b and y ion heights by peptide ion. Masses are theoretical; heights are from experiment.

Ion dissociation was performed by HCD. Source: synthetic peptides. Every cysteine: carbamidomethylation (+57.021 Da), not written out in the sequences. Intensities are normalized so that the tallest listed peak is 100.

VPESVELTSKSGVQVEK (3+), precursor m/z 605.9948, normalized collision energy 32
147.113 <39> y1+
197.128 <24> b2+
276.155 <20> y2+
326.171 <7> b3+
375.224 <9> y3+
413.203 <11> b4+
437.753 <4> y8++
481.269 <9> y9++
503.282 <9> y4+
512.271 <9> b5+
531.793 <7> y10++
579.306 <4> b11++
588.335 <17> y11++
641.314 <9> b6+
652.856 <15> y12++
659.372 <17> y6+
702.391 <15> y13++
721.380 <9> b14++
745.907 <72> y14++
746.404 <100> y7+
810.428 <61> y15++
835.436 <4> b16++
858.954 <50> y16++
874.499 <13> y8+
961.531 <20> y9+
1062.579 <17> y10+
1175.663 <7> y11+
1304.706 <7> y12+

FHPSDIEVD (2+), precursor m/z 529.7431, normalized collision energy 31
134.045 <19> y1+
233.113 <33> y2+
285.135 <21> b2+
382.187 <1> b3+
413.690 <3> b7++
469.219 <1> b4+
584.246 <21> b5+
697.330 <36> b6+
826.373 <100> b7+
925.441 <5> b8+

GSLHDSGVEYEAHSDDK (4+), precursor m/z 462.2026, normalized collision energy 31
145.061 <10> b2+
147.113 <29> y1+
201.091 <2> y5+++
262.140 <92> y2+
299.135 <2> b6++
301.132 <11> y5++
327.646 <4> b7++
336.651 <23> y6++
365.153 <2> y9+++
377.167 <8> y3+
395.204 <11> b4+
401.172 <16> y7++
446.193 <4> y12+++
464.199 <45> y4+
482.704 <41> y8++
510.231 <17> b5+
530.222 <8> y14+++
547.225 <23> y9++
567.917 <3> y15+++
596.759 <3> y10++
596.927 <1> y16+++
597.263 <18> b6+
601.258 <42> y5+
654.284 <100> b7+
672.295 <49> y6+
726.300 <3> y13++
753.353 <23> b8+
794.829 <1> y14++
801.337 <35> y7+
882.395 <4> b9+
964.401 <13> y8+
1093.443 <4> y9+

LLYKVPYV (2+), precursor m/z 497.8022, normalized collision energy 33
118.086 <19> y1+
227.175 <24> b2+
281.150 <18> y2+
357.731 <3> b6++
378.202 <100> y3+
390.239 <3> b3+
477.271 <17> y4+
518.334 <5> b4+
605.366 <6> y5+
617.402 <19> b5+
714.455 <9> b6+
768.429 <16> y6+
877.518 <5> b7+
881.513 <2> y7+

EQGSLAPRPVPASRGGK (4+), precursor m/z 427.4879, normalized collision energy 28
258.108 <3> b2+
336.693 <27> y7++
374.556 <39> y11+++
398.235 <58> y12+++
435.930 <21> y13+++
464.941 <7> y14+++
483.948 <13> y15+++
504.289 <7> y5+
512.804 <2> y10++
561.331 <100> y11++
575.326 <10> y6+
596.849 <69> y12++
653.391 <25> y13++
672.379 <22> y7+
868.500 <3> y9+

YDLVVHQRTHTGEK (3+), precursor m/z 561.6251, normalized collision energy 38
147.113 <86> y1+
276.155 <14> y2+
279.098 <100> b2+
333.177 <36> y3+
392.182 <41> b3+
434.225 <49> y4+
547.279 <71> y9++
571.283 <13> y5+
596.813 <62> y10++
646.347 <43> y11++
702.889 <26> y12++
760.402 <43> y13++
828.432 <35> y7+
956.491 <49> y8+
1093.550 <37> y9+
1192.618 <17> y10+

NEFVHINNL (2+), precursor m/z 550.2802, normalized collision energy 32
132.102 <34> y1+
244.093 <100> b2+
246.145 <24> y2+
360.188 <10> y3+
391.161 <61> b3+
427.711 <4> b7++
473.272 <7> y4+
490.230 <14> b4+
610.331 <52> y5+
627.289 <58> b5+
709.399 <27> y6+
740.373 <49> b6+
854.416 <35> b7+
856.468 <70> y7+
968.458 <25> b8+
985.510 <7> y8+

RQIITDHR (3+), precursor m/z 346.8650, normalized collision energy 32
156.593 <4> y2++
175.119 <30> y1+
214.106 <2> y3++
285.167 <71> b2+
312.178 <100> y2+
398.251 <52> b3+
427.205 <8> y3+
511.335 <6> b4+
528.253 <26> y4+
641.337 <4> y5+
727.410 <2> b6+

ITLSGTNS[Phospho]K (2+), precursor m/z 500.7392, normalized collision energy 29
147.113 <19> y1+
215.139 <89> b2+
529.202 <6> y4+
586.223 <27> y5+
673.255 <82> y6+
786.339 <100> y7+
887.387 <60> y8+

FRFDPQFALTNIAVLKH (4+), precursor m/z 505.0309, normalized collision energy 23
156.077 <14> y1+
283.640 <7> b4++
332.166 <11> b5++
396.195 <43> b6++
397.256 <4> y3+
409.580 <14> y11+++
448.272 <25> y8++
469.730 <25> b7++
484.617 <25> y13+++
496.324 <7> y4+
504.814 <71> y9++
540.332 <86> y10++
566.272 <50> b4+
567.361 <11> y5+
613.866 <100> y11++
663.325 <7> b5+
791.383 <21> b6+

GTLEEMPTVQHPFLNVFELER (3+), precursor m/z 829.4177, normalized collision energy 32
159.076 <6> b2+
175.119 <9> y1+
272.160 <5> b3+
304.162 <2> y2+
401.203 <7> b4+
417.246 <6> y3+
546.288 <5> y4+
632.340 <4> y10++
661.286 <1> b6+
693.357 <8> y5+
700.870 <10> y11++
764.899 <3> y12++
792.425 <4> y6+
814.433 <7> y13++
864.957 <6> y14++
906.468 <10> y7+
913.483 <80> y15++
970.982 <3> b17++
979.004 <23> y16++
1019.552 <7> y8+
1035.504 <6> b18++
1043.525 <14> y17++
1108.046 <13> y18++
1164.588 <3> y19++
1166.620 <7> y9+
1263.673 <100> y10+
1400.732 <22> y11+
1528.791 <9> y12+
1627.859 <1> y13+
1728.907 <1> y14+

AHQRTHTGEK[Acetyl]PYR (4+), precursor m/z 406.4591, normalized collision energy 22
175.119 <5> y1+
209.103 <5> b2+
218.121 <20> y3++
303.174 <5> y4++
338.182 <8> y2+
366.188 <2> b6++
396.867 <26> b10+++
416.712 <3> b7++
435.235 <100> y3+
445.223 <3> b8++
472.244 <2> y11+++
509.744 <29> b9++
517.931 <2> y12+++
594.797 <18> b10++
605.341 <2> y4+
731.370 <2> b6+

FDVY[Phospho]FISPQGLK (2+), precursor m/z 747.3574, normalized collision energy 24
147.113 <6> y1+
260.197 <1> y2+
263.103 <29> b2+
317.218 <8> y3+
362.171 <21> b3+
542.330 <53> y5+
605.201 <39> b4+
616.310 <83> y10++
629.362 <100> y6+
673.823 <7> y11++
742.446 <36> y7+
752.269 <24> b5+
865.353 <30> b6+
889.514 <55> y8+
952.385 <12> b7+
1132.544 <72> y9+
1177.497 <1> b9+
1231.612 <12> y10+
1234.518 <1> b10+
1346.639 <4> y11+
1347.602 <4> b11+

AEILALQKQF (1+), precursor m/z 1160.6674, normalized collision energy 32
201.087 <11> b2+
294.145 <9> y2+
314.171 <71> b3+
422.240 <30> y3+
427.255 <44> b4+
498.292 <100> b5+
550.298 <19> y4+
611.376 <34> b6+
663.382 <11> y5+
734.420 <10> y6+
739.435 <11> b7+
995.588 <30> b9+